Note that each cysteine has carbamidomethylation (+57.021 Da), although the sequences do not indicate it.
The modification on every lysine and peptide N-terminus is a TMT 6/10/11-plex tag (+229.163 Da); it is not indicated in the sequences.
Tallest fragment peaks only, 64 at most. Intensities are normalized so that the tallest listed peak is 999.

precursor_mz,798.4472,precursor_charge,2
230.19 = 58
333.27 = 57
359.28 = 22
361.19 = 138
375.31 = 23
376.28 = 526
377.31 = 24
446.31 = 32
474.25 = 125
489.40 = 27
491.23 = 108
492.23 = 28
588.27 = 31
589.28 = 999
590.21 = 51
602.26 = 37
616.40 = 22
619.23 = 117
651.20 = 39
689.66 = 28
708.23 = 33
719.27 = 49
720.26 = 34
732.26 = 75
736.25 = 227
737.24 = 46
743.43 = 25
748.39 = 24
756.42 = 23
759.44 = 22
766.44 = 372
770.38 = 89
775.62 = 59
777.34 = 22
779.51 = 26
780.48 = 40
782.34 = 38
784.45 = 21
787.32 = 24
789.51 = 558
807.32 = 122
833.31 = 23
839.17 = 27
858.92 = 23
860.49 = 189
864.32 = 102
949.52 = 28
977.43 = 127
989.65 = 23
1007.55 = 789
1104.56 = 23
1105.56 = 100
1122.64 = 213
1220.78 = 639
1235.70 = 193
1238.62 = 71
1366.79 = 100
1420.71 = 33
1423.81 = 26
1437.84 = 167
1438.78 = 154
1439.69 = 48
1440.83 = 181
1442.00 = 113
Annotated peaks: 376.28: y1; 491.23: y2; 619.23: y3; 732.26: y4; 860.49: y6; 1007.55: y7; 1122.64: y8; 1235.70: y9; 361.19: b1; 474.25: b2; 589.28: b3; 736.25: b4; 807.32: b5; 864.32: b6; 977.43: b7; 1105.56: b8; 1220.78: b9; 359.28: y1-NH3; 602.26: y3-NH3; 989.65: y7-H2O; 1104.56: y8-H2O; 333.27: a1; 446.31: a2; 708.23: a4; 949.52: a7; 377.31: y1 13C; 492.23: y2 13C; 590.21: b3 13C; 737.24: b4 13C
Possible sequences:
1. MLDFAGLQDK (confident)
Formula: C66[13C]8H120N14[15N]2O20S
Bond coverage: 9 of 9
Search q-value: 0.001
Residues the ladder does not order: none

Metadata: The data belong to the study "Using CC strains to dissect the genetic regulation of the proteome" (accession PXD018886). This sample is of Mus musculus origin. Digestion protease: trypsin. Acquisition: CID on Orbitrap Fusion Lumos. Expect fragment mass errors of up to 0.5 m/z.